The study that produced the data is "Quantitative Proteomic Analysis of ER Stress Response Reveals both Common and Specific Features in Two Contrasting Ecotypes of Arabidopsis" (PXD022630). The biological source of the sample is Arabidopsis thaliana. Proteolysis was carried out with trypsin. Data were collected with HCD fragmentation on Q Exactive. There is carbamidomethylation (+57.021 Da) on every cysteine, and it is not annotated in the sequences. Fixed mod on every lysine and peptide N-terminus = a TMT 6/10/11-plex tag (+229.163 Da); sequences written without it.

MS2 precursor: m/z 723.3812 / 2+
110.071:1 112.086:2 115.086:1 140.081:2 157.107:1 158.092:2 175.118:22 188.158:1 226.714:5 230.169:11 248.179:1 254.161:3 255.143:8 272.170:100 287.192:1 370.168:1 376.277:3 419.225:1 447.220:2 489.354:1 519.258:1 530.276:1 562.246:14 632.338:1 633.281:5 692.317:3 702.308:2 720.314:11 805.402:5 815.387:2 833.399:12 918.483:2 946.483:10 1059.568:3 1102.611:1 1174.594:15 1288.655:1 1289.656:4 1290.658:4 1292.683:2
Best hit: GCDASLLIDPR
How sure: 99%
Modifications: only the fixed ones
Molecular formula: C58[13C]4H105N16[15N]O20S
Monoisotopic mass: 1444.7547 Da
Mass error: -4.7 ppm
Bonds covered: 10 of 10
Residues whose order the peaks leave open: none
Explained peaks: y1 at 175.118 | y2 at 272.170 | b1 at 287.192 | b2 at 447.220 | b3 at 562.246 | b4 at 633.281 | b5 at 720.314 | b6 at 833.399 | b7 at 946.483 | b8 at 1059.568 | b9 at 1174.594 | y1-H2O at 157.107 | y1-NH3 at 158.092 | y2-H2O at 254.161 | y2-NH3 at 255.143 | y3-NH3 at 370.168 | b5-H2O at 702.308 | b6-H2O at 815.387 | a2 at 419.225 | a5 at 692.317 | a6 at 805.402 | a7 at 918.483 | immonium R-NH3 at 112.086 | cleaved tag at 230.169